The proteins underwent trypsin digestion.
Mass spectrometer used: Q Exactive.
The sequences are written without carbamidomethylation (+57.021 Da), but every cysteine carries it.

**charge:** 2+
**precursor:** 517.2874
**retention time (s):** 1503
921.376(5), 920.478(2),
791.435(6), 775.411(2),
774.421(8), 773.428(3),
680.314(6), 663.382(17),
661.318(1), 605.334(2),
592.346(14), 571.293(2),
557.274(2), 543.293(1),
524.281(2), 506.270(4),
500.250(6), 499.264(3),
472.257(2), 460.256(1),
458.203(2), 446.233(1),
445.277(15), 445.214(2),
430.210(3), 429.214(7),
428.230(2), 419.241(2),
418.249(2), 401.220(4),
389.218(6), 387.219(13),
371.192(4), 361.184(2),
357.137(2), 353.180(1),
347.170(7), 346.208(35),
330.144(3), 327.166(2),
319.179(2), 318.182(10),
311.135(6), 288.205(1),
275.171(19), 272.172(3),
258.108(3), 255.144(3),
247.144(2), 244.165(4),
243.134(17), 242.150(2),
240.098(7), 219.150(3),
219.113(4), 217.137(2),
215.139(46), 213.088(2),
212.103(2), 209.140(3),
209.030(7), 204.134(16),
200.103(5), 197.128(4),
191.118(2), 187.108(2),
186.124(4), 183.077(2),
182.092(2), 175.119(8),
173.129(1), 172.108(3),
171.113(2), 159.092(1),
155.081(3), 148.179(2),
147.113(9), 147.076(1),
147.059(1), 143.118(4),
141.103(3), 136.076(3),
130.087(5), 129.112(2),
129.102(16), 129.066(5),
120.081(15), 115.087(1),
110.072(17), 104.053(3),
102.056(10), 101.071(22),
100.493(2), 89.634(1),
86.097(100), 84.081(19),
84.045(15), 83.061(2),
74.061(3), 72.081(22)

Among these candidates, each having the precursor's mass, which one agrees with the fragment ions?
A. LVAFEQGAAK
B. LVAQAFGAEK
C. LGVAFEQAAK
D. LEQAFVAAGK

D, which is LEQAFVAAGK. Totals of matched b and y ions: 3 for A, 2 for B, 3 for C and 11 for D.

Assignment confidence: 0.99
Matched peaks:
- 72.081: V immonium
- 84.045: E-H2O immonium
- 84.081: K-NH3 immonium
- 86.097: L/I immonium
- 101.071: Q immonium
- 102.056: E immonium
- 120.081: F immonium
- 129.066: int AG
- 129.102: y1-H2O
- 130.087: y1-NH3
- 143.118: int VA-CO
- 147.113: y1
- 171.113: int VA
- 172.108: int QA-CO
- 186.124: y2-H2O
- 187.108: y2-NH3
- 191.118: int AF-CO
- 200.103: int QA
- 204.134: y2
- 215.139: a2
- 219.113: int AF
- 219.150: int FV-CO
- 240.098: int EQ-H2O
- 242.150: int VAA
- 243.134: b2
- 247.144: int FV
- 258.108: int EQ
- 275.171: y3
- 318.182: int AFV
- 346.208: y4
- 347.170: int QAF
- 353.180: b3-H2O
- 371.192: b3
- 389.218: int AFVA
- 445.277: y5
- 571.293: b5-H2O
- 592.346: y6
- 663.382: y7
- 774.421: y8-NH3
- 791.435: y8
- 920.478: y9